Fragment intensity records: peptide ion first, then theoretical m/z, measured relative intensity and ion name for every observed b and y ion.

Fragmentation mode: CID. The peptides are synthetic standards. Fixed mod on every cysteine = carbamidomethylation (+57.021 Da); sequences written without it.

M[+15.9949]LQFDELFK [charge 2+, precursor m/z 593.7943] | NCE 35
261.127	24	b2
294.181	19	y2
389.185	42	b3
399.705	2	y6++
407.265	12	y3
463.735	5	y7++
520.277	1	y8++
536.254	31	b4
651.281	37	b5
780.323	5	b6
798.403	100	y6
893.407	9	b7
926.462	99	y7
1039.546	7	y8
1040.476	12	b8

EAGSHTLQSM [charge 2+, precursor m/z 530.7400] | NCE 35
150.058	4	y1
201.087	4	b2
237.090	100	y2
358.673	2	y6++
365.149	21	y3
412.698	4	b8++
430.700	10	y8++
456.215	38	b9++
466.219	79	y9++
478.233	6	y4
482.199	6	b5
579.281	4	y5
583.247	2	b6
696.331	17	b7
824.390	83	b8
860.393	8	y8
911.422	19	b9

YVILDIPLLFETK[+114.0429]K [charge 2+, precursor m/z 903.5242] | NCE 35
263.139	2	b2
376.223	8	b3
389.251	1	y2
489.307	4	b4
490.298	4	y3
545.319	3	y8++
601.861	3	y9++
604.334	21	b5
619.341	5	y4
659.374	1	y10++
715.916	5	y11++
717.418	13	b6
766.409	13	y5
772.458	13	y12++
814.471	1	b7
879.493	5	y6
927.555	3	b8
992.578	3	y7
1040.639	3	b9
1089.630	100	y8
1187.708	1	b10
1202.714	14	y9
1317.741	19	y10
1430.825	9	y11
1543.909	2	y12

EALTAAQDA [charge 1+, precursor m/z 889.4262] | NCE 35
333.140	10	y3
404.178	16	y4
475.215	10	y5
486.256	14	b5
557.293	41	b6
576.262	29	y6
685.352	70	b7
689.346	34	y7
760.384	5	y8
800.378	100	b8

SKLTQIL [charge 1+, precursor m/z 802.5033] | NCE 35
329.218	4	b3
373.245	2	y3
430.266	8	b4
474.292	4	y4
558.325	18	b5
587.376	4	y5
671.409	100	b6
715.471	1	y6